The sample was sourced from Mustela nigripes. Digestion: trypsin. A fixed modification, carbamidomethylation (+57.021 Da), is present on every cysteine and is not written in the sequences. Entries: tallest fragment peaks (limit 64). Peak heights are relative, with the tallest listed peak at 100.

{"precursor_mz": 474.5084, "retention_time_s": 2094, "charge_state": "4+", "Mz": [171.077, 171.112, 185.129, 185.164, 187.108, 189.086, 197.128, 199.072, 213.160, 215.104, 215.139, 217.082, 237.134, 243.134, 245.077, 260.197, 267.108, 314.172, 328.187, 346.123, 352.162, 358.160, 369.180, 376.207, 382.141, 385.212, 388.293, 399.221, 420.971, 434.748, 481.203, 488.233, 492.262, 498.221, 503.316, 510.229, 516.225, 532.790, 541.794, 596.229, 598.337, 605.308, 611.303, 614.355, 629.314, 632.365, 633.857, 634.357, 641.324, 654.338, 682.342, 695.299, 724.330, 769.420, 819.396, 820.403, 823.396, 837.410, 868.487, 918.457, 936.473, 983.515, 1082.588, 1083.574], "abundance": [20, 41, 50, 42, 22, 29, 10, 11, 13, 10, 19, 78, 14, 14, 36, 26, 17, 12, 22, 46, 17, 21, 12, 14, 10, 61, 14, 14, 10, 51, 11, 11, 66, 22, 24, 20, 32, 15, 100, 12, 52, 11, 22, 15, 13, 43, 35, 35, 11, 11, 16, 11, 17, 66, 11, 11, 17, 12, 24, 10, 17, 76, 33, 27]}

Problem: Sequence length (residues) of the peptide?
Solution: Residues: 17.

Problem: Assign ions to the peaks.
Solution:
  260.197 y2 +LK
  388.293 y3 +K
  503.316 y4 +D
  632.365 y5 +E
  769.420 y6 +H
  385.212 y6++
  868.487 y7 +V
  434.748 y7++
  983.515 y8 +D
  492.262 y8++
  1082.588 y9 +V
  541.794 y9++
  598.337 y10++ +L
  399.221 y10+++
  633.857 y11++ +A
  171.112 b2 +GL
  516.225 b5 +TDE
  629.314 b6 +L
  614.355 y5-H2O
  376.207 y6-H2O++
  532.790 y9-H2O++
  369.180 b4-H2O
  498.221 b5-H2O
  611.303 b6-H2O
  682.342 b7-H2O
  488.233 a5
  185.129 int. LA
  185.164 int. LV-CO
  187.108 int. VD-CO
  189.086 int. TD-CO
  197.128 int. LT-H2O
  199.072 int. TD-H2O
  213.160 int. LV
  215.104 int. VD
  215.139 int. LT
  217.082 int. TD
  237.134 int. VH
  243.134 int. EL
  245.077 int. DE
  267.108 int. HE
  314.172 int. ELA
  328.187 int. LVD
  346.123 int. TDE
  352.162 int. DVH
  358.160 int. DEL
  481.203 int. DVHE
  510.229 int. HEDK
  634.357 y11++ 13C

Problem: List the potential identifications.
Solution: GLTDELALVDVHEDKLK
Match confidence: 0.99